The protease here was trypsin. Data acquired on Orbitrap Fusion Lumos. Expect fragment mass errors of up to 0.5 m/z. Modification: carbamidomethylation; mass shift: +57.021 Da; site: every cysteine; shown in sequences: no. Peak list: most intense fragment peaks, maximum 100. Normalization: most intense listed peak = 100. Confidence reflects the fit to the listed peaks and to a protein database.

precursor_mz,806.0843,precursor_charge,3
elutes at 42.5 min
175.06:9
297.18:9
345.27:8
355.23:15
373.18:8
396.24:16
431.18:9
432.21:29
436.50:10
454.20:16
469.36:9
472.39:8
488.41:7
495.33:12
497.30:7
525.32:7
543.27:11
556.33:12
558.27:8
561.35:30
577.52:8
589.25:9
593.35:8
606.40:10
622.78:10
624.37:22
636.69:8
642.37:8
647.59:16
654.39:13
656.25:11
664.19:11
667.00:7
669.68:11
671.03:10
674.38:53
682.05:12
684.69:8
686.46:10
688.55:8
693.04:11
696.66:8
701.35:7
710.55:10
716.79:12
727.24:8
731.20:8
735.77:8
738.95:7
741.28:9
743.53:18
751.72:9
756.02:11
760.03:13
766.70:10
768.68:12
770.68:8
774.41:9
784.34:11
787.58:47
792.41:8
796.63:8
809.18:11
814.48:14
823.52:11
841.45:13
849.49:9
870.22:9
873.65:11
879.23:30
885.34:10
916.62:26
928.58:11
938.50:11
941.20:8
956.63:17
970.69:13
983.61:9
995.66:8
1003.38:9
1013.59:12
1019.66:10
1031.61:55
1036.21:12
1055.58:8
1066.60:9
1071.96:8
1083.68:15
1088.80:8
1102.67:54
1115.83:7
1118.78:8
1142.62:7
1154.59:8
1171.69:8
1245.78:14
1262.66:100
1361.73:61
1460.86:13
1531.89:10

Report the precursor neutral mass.
The value is 2415.231 Da, the product of (m/z − 1.00728) and 3.

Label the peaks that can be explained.
  175.06 y1
  345.27 y3
  432.21 y4
  561.35 y5
  674.38 y6
  787.58 y7
  916.62 y8
  1031.61 y9
  1102.67 y10
  1262.66 y11
  1361.73 y12
  1460.86 y13
  731.20 y13^2
  1531.89 y14
  766.70 y14^2
  879.23 y17^2
  373.18 b4
  472.39 b5
  814.48 b9
  956.63 b11
  1055.58 b12
  355.23 b4-18
  642.37 b7-18
  938.50 b11-18
  928.58 b19^2 or a11
  1013.59 y9-18 or y20-18^2

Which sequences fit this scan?
1. ATVTVSTPGAAVVCADELLESAVR - 0.99

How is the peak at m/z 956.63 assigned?
The annotation at m/z 956.63 is b11, which stands for the first 11 residues (ATVTVSTPGAA), charge 1+.

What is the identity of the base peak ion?
Peak at m/z 1262.66, assigned y11: the last 11 residues (CADELLESAVR), charge 1+.

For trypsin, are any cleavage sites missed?
Missed sites: 0.